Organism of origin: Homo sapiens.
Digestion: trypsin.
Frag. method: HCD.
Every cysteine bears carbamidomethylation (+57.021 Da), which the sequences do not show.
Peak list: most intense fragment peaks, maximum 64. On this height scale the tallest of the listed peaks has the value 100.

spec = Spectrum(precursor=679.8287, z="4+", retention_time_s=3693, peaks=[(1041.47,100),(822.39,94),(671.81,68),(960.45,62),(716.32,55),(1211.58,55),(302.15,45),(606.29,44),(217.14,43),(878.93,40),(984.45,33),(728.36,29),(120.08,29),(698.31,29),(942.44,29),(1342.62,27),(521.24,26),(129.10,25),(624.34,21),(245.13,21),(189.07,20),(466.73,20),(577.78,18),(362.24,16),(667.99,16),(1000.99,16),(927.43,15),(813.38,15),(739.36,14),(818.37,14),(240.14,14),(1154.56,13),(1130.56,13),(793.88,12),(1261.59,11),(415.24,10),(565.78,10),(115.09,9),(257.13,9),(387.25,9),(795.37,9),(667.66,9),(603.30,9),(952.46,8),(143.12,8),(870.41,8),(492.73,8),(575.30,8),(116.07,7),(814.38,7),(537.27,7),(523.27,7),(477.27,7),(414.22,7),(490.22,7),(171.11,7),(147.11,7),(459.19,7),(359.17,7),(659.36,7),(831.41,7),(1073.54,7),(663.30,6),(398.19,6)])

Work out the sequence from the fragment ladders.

A neutral mass of 2715.286 Da follows from the precursor at m/z 679.8287 with charge 4+.

y ions: C-terminus first, starting mass water plus a proton (19.018):
y1 147.11: +128.09 = K
y3 362.24: +215.13 = a gap consistent with K + S
y4 477.27: +115.03 = D
y5 624.34: +147.07 = F
y6 739.36: +115.02 = D
y7 870.41: +131.05 = M
y8 927.43: +57.02 = G
y9 984.45: +57.02 = G
y10 1041.47: +57.02 = G
y11 1154.56: +113.09 = L/I
y12 1211.58: +57.02 = G
y13 1342.62: +131.04 = M
Remaining mass between the last y ion and MH+: 1373.67 = a gap, not read here

b ladder (N-terminus first), start = proton (1.007):
b 716.32: +715.31 = a gap, not read here
b 813.38: +97.06 = P
b 960.45: +147.07 = F
b 1073.54: +113.09 = L/I
b 1130.56: +57.02 = G
b 1261.59: +131.03 = M

Between the cleavages of b 1261.59 and y 1342.62, by the precursor mass: 113.09 = L/I

These singly charged ions give only part of the sequence: <715.31>PFLGMLMGLGGGMDFD<215.13>K. L stands for leucine or isoleucine, which have the same mass.

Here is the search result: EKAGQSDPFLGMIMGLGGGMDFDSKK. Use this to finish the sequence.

EKAGQSD weighs 715.314, for the gap of 715.31.
SK weighs 215.127, for the gap of 215.13.
Its calculated mass is 2715.271 Da, and the precursor gives 2715.286.

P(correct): 99%
Labelled peaks: 120.08: imm F | 129.10: y1-H2O | 143.12: int LG-CO | 147.11: y1 | 171.11: int LG | 189.07: int GM | 217.14: int PF-CO | 240.14: b2-H2O | 245.13: int PF | 302.15: int LGM | 359.17: int MGLG | 362.24: y3 | 398.19: b8-H2O++ | 415.24: int PFLG | 477.27: y4 | 492.73: y9++ | 521.24: y10++ | 537.27: b10++ | 565.78: b11++ | 577.78: y11++ | 606.29: y12++ | 624.34: y5 | 659.36: int PFLGMI | 663.30: y13-NH3++ | 667.66: y19+++ | 667.99: y19+++ isotope | 671.81: y13++ | 698.31: b7-H2O | 716.32: b7 | 728.36: y14++ | 739.36: y6 | 793.88: y15++ | 795.37: b8-H2O | 813.38: b8 | 822.39: y16++ | 870.41: y7 | 878.93: y17++ | 927.43: y8 | 942.44: b9-H2O | 952.46: y18++ | 960.45: b9 | 984.45: y9 | 1000.99: y19++ | 1041.47: y10 | 1073.54: b10 | 1130.56: b11 | 1154.56: y11 | 1211.58: y12 | 1261.59: b12 | 1342.62: y13